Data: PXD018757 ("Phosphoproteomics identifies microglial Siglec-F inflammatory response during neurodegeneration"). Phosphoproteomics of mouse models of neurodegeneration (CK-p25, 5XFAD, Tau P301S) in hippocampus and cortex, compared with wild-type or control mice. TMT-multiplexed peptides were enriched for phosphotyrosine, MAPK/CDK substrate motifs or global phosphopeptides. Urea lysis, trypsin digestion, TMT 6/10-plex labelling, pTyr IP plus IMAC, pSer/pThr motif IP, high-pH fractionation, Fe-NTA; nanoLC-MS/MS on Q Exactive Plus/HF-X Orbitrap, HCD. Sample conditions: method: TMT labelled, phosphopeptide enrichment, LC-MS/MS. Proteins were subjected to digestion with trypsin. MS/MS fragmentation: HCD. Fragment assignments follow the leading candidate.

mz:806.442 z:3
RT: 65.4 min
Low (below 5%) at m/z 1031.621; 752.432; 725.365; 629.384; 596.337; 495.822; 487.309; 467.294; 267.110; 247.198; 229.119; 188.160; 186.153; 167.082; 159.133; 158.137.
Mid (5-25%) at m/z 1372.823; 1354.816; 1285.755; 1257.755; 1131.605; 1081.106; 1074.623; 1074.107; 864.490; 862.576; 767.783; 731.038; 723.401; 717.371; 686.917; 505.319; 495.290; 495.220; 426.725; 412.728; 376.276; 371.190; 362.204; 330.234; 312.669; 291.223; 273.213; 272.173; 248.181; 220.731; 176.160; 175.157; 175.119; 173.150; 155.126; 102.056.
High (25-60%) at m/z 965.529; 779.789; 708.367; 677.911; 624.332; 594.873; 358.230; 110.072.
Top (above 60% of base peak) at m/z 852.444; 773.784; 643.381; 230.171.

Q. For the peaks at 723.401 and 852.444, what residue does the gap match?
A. Gap of 129.043 observed, consistent with residue mass 129.043 for glutamate (E).

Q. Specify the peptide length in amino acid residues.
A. The peptide is 14 residues long.

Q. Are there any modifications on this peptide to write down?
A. Yes, it carries a TMT 6/10/11-plex tag on the N-terminus, phosphorylation on S8, a TMT 6/10/11-plex tag on K12 and a TMT 6/10/11-plex tag on K14.

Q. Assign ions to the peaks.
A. 773.78 = prec-H3PO4 3+, 230.17 = tag ion, 852.44 = b5, 594.87 = y6 2+, 624.33 = b3, 677.91 = y8-H3PO4 2+, 358.23 = b1, 965.53 = b6, 110.07 = immonium H, 376.28 = y1, 426.73 = b5 2+, 495.29 = b2, 1354.82 = y8-H3PO4, 723.40 = b4, 1131.61 = b8-H3PO4, 495.22 = int. HEVE, 330.23 = a1, 362.20 = b4 2+, 312.67 = b3 2+, 505.32 = y2, 862.58 = y3, 102.06 = immonium E, 1257.76 = y7-H3PO4, 596.34 = a3, 467.29 = a2, 629.38 = y7-H3PO4 2+, 495.82 = y4 2+, 487.31 = y2-H2O, 229.12 = int. EV, 267.11 = int. HE

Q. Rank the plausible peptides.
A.
  (+229.16)-QHEVEIPS(+79.97)PTQK(+229.16)EK(+229.16) (prob. 98%)

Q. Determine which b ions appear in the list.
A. b1, b2, b3, b4, b5 and b6.

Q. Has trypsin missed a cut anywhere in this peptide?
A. Cleavage did not occur after K12; the total is 1.